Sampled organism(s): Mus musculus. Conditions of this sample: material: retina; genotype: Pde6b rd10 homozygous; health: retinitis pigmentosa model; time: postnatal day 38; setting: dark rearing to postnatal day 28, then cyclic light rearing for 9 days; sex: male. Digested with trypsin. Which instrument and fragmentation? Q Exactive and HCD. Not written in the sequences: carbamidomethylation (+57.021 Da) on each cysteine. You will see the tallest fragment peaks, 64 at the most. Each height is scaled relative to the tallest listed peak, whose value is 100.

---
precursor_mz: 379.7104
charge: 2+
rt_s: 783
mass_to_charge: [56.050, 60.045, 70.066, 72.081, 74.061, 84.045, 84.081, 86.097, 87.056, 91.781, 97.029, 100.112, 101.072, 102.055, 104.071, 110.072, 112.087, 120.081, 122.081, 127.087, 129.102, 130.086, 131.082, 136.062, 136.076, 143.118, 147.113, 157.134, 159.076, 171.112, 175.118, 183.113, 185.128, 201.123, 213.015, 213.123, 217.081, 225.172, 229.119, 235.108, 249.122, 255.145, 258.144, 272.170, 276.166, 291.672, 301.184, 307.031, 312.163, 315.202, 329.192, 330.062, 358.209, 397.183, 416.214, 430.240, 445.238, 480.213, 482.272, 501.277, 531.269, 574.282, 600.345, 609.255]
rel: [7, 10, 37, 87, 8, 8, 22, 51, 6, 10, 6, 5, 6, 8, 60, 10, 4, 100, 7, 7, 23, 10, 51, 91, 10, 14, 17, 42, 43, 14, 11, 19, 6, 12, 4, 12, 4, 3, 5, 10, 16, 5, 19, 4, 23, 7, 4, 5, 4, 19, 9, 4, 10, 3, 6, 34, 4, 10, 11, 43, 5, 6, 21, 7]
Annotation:
60.045  a1
70.066  P immonium
72.081  V immonium
74.061  T immonium
112.087  R-NH3 immonium
131.082  a2
159.076  b2
175.118  y1
255.145  y2-NH3
258.144  b3
272.170  y2
291.672  y6-H2O(2+)
312.163  y3-NH3
329.192  y3
430.240  y4
501.277  y5
600.345  y6
Interpretation: SAVATGPR - secure, 99%
Share of listed intensity explained: 35%
Cleavages seen: 6 of 7
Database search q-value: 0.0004
Measured neutral mass: 757.406 Da